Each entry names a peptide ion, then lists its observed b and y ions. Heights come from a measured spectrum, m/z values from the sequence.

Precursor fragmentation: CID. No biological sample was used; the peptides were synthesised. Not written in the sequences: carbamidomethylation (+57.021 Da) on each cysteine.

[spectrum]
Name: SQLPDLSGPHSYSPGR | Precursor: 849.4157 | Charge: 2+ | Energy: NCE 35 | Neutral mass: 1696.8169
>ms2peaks
- [685.323,100%] (b13++)
- [741.870,44%] (y14++)
- [1369.650,43%] (y13)
- [957.454,25%] (y9)
- [1044.486,25%] (y10)
- [579.289,17%] (y5)
- [666.321,14%] (y6)
- [329.193,13%] (y3)
- [900.432,13%] (y8)
- [1157.570,13%] (y11)
- [416.225,10%] (y4)
- [1282.606,8%] (b12)
- [1032.511,7%] (b10)
- [1119.543,6%] (b11)
- [654.346,4%] (b6)
- [636.802,3%] (y12++)
- [1272.597,3%] (y12)
- [1482.734,3%] (y14)
- [541.262,2%] (b5)
- [798.399,2%] (b8)
- [803.379,2%] (y7)

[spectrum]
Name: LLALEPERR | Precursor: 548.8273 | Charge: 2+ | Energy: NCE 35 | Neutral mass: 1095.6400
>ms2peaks
- [331.220,100%] (y2)
- [540.339,89%] (b5)
- [557.315,53%] (y4)
- [766.435,45%] (b7)
- [435.743,43%] (y7++)
- [227.175,40%] (b2)
- [298.213,40%] (b3)
- [175.119,38%] (y1)
- [922.536,30%] (b8)
- [279.161,25%] (y4++)
- [492.285,24%] (y8++)
- [400.225,16%] (y6++)
- [870.479,15%] (y7)
- [686.358,14%] (y5)
- [799.442,10%] (y6)
- [411.297,8%] (b4)
- [343.683,4%] (y5++)
- [637.392,4%] (b6)
- [460.263,2%] (y3)
- [461.771,2%] (b8++)

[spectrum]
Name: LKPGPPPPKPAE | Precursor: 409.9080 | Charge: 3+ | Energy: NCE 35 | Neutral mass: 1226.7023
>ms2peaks
- [493.769,100%] (y10++)
- [242.186,23%] (b2)
- [541.298,18%] (y5)
- [295.687,13%] (b6++)
- [344.213,12%] (b7++)
- [638.351,10%] (y6)
- [247.160,4%] (b5++)
- [368.205,3%] (y7++)
- [416.732,3%] (y8++)
- [505.313,3%] (b10++)
- [557.816,3%] (y11++)
- [319.679,2%] (y6++)
- [392.739,2%] (b8++)
- [735.404,2%] (y7)
- [148.060,1%] (y1)

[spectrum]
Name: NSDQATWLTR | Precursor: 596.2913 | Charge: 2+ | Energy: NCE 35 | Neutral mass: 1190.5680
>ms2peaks
- [676.378,100%] (y5)
- [575.330,88%] (y4)
- [747.415,88%] (y6)
- [389.251,79%] (y3)
- [916.416,76%] (b8)
- [990.500,68%] (y8)
- [875.473,62%] (y7)
- [276.167,56%] (y2)
- [516.205,47%] (b5)
- [539.270,32%] (y9++)
- [445.168,29%] (b4)
- [617.253,26%] (b6)
- [803.332,26%] (b7)
- [202.082,18%] (b2)
- [317.109,15%] (b3)
- [495.754,15%] (y8++)
- [1017.464,15%] (b9)
- [175.119,6%] (y1)
- [438.240,6%] (y7++)

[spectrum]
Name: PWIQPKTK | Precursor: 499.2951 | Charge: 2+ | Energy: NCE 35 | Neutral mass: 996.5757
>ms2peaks
- [714.451,100%] (y6)
- [284.139,67%] (b2)
- [473.308,40%] (y4)
- [525.282,21%] (b4)
- [397.223,18%] (b3)
- [450.769,18%] (y7++)
- [601.367,17%] (y5)
- [900.530,14%] (y7)
- [750.430,9%] (b6)
- [248.160,5%] (y2)
- [851.477,4%] (b7)
- [426.242,3%] (b7++)
- [376.255,2%] (y3)
- [622.335,2%] (b5)

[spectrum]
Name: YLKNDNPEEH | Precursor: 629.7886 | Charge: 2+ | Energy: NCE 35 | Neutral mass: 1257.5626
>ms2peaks
- [491.715,100%] (y8++)
- [854.328,95%] (y7)
- [511.215,65%] (y4)
- [748.362,48%] (b6)
- [552.254,45%] (b9++)
- [1103.500,43%] (b9)
- [740.285,25%] (y6)
- [974.458,25%] (b8)
- [548.257,22%] (y9++)
- [285.119,20%] (y2)
- [519.293,20%] (b4)
- [634.320,18%] (b5)
- [277.155,12%] (b2)
- [982.422,10%] (y8)
- [414.162,8%] (y3)
- [487.733,8%] (b8++)
- [625.258,8%] (y5)